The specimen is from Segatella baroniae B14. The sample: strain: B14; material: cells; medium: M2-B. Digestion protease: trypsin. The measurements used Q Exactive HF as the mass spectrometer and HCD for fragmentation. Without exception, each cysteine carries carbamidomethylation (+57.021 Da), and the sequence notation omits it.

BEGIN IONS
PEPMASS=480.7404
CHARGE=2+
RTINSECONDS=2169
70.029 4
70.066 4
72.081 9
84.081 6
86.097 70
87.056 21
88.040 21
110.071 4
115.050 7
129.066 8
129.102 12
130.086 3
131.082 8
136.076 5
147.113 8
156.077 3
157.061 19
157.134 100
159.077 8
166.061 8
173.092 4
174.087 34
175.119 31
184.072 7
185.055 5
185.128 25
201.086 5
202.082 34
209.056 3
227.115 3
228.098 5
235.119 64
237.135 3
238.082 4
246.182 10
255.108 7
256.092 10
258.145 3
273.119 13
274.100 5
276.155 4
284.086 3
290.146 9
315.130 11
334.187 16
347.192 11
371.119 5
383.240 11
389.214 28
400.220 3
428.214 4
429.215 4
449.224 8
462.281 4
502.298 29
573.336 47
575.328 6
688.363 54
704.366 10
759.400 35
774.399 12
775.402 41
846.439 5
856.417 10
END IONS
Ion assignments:
175.119: y1
290.146: y2
389.214: y3
502.298: y4
573.336: y5
688.363: y6
759.400: y7
846.439: y8
202.082: b2
273.119: b3
184.072: b2-H2O
185.055: b2-NH3
255.108: b3-H2O
256.092: b3-NH3
371.119: b4-NH3
87.056: a1
174.087: a2
131.082: SA-CO internal
157.134: AL-CO internal
159.077: SA internal
185.128: AL internal
72.081: Imm-V
86.097: Imm-L/I
88.040: Imm-D
Likeliest peptide: NSADALVDR [near certain]
Formula: C38H65N13O16; Bonds covered: 8 of 8; Measured neutral mass: 959.466 Da; Residues the ladder does not order: none